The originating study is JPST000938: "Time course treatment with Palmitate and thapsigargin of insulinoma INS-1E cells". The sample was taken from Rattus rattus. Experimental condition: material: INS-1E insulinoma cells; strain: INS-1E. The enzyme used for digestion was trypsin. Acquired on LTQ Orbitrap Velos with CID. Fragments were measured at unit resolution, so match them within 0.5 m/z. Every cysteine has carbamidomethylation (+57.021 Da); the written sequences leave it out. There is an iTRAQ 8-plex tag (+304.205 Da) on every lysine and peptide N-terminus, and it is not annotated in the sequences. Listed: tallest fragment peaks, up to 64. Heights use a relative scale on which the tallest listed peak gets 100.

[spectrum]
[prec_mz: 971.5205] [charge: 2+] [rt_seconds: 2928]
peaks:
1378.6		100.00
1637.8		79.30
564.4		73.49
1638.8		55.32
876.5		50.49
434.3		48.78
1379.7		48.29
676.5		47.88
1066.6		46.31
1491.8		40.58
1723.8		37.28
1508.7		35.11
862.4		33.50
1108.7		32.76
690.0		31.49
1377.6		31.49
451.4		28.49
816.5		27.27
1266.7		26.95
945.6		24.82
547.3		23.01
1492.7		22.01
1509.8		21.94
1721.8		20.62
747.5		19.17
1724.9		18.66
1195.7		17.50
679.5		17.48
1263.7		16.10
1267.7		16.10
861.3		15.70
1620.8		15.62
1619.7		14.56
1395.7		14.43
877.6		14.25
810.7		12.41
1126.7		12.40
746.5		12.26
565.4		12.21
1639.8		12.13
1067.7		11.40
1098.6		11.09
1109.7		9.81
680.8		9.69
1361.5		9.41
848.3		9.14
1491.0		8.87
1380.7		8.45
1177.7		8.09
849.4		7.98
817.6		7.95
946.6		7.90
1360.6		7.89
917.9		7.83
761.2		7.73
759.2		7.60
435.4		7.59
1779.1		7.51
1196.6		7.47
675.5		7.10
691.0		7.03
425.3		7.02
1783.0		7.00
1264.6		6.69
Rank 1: ELEAESYHDIK
Match confidence: secure, 99%
Modified residues: only the fixed ones | Elemental formula: C72[13C]14H136N20[15N]2O28 | Monoisotopic mass: 1941.0305 Da | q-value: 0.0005 | Precursor neutral mass: 1941.026 Da | Order not fixed by the main ion series: S6-Y7
Peak identities: b1 (434.3); b1 iso1 (435.4); y1 (451.4); b2 (547.3); y2 (564.4); y2 iso1 (565.4); b3 (676.5); y3 (679.5); b9²⁺ (690.0); b4 (747.5); y4 (816.5); y4 iso1 (817.6); b5 (876.5); b5 iso1 (877.6); b6-H2O (945.6); b6-H2O iso1 (946.6); y6 (1066.6); y6 iso1 (1067.7); a7 (1098.6); b7-H2O (1108.7); b7-H2O iso1 (1109.7); b7 (1126.7); y7-H2O (1177.7); y7 (1195.7); y7 iso1 (1196.6); b8 (1263.7); b8 iso1 (1264.6); y8 (1266.7); y8 iso1 (1267.7); b9-H2O (1360.6); b9 (1378.6); b9 iso1 (1379.7); y9 (1395.7); b10 (1491.8); b10 iso1 (1492.7); y10 (1508.7); y10 iso1 (1509.8)